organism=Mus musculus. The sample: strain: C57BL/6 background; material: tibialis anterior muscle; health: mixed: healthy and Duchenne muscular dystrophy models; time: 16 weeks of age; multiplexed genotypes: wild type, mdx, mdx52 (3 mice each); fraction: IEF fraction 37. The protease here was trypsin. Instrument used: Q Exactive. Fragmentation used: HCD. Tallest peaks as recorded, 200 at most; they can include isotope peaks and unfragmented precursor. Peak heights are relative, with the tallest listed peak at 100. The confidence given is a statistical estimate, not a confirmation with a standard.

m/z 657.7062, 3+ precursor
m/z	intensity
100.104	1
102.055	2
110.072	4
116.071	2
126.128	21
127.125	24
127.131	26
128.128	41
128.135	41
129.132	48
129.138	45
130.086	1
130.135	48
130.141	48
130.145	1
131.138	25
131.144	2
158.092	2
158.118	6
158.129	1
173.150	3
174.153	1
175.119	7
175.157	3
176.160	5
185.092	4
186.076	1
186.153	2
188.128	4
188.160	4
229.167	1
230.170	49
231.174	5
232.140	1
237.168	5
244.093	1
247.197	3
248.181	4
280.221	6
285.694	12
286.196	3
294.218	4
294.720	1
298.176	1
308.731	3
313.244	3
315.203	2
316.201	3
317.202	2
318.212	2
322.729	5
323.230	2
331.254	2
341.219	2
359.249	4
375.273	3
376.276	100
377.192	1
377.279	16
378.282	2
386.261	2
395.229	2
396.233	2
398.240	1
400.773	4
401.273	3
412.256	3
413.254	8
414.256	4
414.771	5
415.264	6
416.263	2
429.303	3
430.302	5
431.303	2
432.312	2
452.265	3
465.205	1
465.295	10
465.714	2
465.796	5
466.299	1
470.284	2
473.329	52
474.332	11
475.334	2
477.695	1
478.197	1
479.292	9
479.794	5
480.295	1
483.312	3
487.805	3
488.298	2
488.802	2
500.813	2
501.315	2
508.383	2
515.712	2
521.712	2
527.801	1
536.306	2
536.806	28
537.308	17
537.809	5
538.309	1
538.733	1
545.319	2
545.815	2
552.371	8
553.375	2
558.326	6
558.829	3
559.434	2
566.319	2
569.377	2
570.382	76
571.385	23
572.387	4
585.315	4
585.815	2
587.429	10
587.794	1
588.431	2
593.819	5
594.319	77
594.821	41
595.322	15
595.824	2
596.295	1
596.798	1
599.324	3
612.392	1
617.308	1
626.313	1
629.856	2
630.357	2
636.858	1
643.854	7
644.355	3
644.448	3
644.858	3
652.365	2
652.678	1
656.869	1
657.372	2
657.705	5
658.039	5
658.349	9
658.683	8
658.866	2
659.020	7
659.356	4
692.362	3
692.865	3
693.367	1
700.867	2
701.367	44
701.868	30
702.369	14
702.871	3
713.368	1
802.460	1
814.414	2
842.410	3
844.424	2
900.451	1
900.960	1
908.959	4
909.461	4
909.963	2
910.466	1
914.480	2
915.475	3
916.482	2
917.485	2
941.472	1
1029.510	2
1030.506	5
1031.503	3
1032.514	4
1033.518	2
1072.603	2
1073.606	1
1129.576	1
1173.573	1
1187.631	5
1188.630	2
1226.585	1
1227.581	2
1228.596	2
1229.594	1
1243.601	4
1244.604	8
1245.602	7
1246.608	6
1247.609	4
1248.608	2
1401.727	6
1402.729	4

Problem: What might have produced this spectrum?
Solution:
1) (tmt)-K(tmt)GPSEDDVDPPK(tmt) (confidence 0.99)

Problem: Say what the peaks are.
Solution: imm E 102.06; tag reporter 126.13; tag reporter 127.13; tag reporter 127.13; tag reporter 128.13; tag reporter 128.14; tag reporter 129.13; tag reporter 129.14; tag reporter 130.14; tag reporter 130.14; tag reporter 130.15; tag reporter 131.14; tag reporter 131.14; PS internal 185.09; intact tag 230.17; intact tag iso1 231.17; y2++ 237.17; y3++ 285.69; y3++ iso1 286.20; b1++ 294.22; b1++ iso1 294.72; b2++ 322.73; b2++ iso1 323.23; y1-NH3+ 359.25; y1+ 376.28; y1+ iso1 377.28; y1+ iso2 378.28; b4++ 414.77; b5-H2O++ 470.28; y2+ 473.33; y2+ iso1 474.33; y2+ iso2 475.33; b5++ 479.29; b5++ iso1 479.79; b5++ iso2 480.30; b6-H2O++ 527.80; b6++ 536.81; b6++ iso1 537.31; b6++ iso2 537.81; b6++ iso3 538.31; y3-H2O+ 552.37; y3-H2O+ iso1 553.38; a1+ 559.43; y3+ 570.38; y3+ iso1 571.39; y3+ iso2 572.39; b7-H2O++ 585.32; b7-H2O++ iso1 585.82; b1+ 587.43; b1+ iso1 588.43; b7++ 594.32; b7++ iso1 594.82; b7++ iso2 595.32; b7++ iso3 595.82; b8++ 643.85; b8++ iso1 644.36; b2+ 644.45; b8++ iso2 644.86; parent+++ 657.71; parent+++ iso1 658.04; b9-H2O++ 692.36; b9-H2O++ iso1 692.87; b9-H2O++ iso2 693.37; b9++ 701.37; b9++ iso1 701.87; b9++ iso2 702.37; b9++ iso3 702.87; b6+ 1072.60; b6+ iso1 1073.61; b7+ 1187.63; b7+ iso1 1188.63; b9+ 1401.73; b9+ iso1 1402.73

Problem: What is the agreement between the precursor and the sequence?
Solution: Calculated m/z: 657.7049; error: +2.0 ppm.

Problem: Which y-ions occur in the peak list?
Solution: y1, y2 and y3.

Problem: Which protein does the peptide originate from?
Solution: Nucleolar RNA helicase 2 (Ddx21, Q9JIK5), residues 61 to 72.